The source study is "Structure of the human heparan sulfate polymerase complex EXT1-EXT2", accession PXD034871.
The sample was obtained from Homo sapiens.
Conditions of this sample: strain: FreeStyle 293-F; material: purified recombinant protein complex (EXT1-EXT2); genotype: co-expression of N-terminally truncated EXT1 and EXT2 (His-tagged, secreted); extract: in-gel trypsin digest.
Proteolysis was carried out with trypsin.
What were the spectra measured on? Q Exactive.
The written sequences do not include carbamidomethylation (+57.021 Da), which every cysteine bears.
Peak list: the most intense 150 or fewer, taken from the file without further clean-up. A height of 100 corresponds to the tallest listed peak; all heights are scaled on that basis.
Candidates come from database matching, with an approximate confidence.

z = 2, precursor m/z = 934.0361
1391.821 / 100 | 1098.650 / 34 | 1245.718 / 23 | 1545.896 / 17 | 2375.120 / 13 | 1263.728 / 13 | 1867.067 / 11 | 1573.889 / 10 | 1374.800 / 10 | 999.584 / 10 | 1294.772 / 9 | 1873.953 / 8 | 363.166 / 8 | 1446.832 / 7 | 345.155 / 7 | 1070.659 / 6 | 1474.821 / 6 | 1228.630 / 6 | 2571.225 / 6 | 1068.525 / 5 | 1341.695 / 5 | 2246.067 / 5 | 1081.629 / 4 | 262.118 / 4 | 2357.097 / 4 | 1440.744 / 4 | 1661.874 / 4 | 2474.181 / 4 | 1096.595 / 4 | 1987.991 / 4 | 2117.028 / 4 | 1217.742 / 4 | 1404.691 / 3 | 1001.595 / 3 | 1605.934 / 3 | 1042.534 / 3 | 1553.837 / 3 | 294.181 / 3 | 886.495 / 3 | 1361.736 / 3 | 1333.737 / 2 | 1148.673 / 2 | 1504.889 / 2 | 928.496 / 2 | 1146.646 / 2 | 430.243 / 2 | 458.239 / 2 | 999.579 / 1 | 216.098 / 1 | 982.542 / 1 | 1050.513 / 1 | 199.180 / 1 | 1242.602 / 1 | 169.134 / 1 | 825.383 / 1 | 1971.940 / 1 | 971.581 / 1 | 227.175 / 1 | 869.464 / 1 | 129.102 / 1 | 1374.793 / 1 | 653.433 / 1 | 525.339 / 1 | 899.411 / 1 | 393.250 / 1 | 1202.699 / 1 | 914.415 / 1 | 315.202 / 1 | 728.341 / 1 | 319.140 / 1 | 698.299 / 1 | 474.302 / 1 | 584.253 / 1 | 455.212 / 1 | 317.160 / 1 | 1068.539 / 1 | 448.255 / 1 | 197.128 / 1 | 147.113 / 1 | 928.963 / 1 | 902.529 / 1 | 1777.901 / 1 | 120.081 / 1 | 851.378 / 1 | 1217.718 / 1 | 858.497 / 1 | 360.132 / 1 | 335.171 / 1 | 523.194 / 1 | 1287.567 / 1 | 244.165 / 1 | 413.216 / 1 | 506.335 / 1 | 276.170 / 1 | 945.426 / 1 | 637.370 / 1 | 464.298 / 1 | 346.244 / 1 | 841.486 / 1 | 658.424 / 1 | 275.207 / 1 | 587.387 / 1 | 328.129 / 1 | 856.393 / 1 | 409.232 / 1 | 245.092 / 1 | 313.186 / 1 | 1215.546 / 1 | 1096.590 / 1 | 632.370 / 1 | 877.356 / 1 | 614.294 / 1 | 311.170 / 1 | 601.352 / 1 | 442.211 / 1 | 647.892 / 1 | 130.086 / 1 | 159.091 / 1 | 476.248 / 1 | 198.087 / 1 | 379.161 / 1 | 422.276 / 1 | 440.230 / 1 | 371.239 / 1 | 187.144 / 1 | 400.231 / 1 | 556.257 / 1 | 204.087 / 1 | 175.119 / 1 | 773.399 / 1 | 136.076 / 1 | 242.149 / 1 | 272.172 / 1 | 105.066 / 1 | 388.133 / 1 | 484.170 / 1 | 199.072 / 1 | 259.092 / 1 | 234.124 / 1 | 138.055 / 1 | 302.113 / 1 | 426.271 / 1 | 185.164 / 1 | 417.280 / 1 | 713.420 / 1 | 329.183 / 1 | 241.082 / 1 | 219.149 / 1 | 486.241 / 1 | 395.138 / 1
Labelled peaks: 147.113 y1 +K; 294.181 y2 +F; 393.250 y3 +V; 506.335 y4 +L; 637.370 y5 +M; 1294.772 y10; 647.892 y10²⁺; 1391.821 y11 +P; 262.118 b2 +FN; 363.166 b3 +T; 476.248 b4 +I; 1361.736 b11; 1474.821 b12 +L; 1573.889 b13 +V; 129.102 y1-H2O; 130.086 y1-NH3; 276.170 y2-H2O; 1374.793 y11-NH3; 245.092 b2-NH3; 345.155 b3-H2O; 458.239 b4-H2O; 234.124 a2; 335.171 a3; 448.255 a4; 1333.737 a11; 1446.832 a12; 1545.896 a13; 1867.067 p; 311.170 int(NTI-H2O); 329.183 int(NTI); 464.298 int(PPLR); 120.081 F immonium; 136.076 Y immonium
Possible peptides: {"FNTIPPLRKYMLVFK": "99%"}
Calculated monoisotopic mass: 1866.0590 Da
Intensity explained: 44%
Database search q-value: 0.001
Protein: Exostosin-1 (EXT1, Q16394)
Measured neutral mass: 1866.058 Da
Order not shown by the fragments: F1-N2, P6-Y10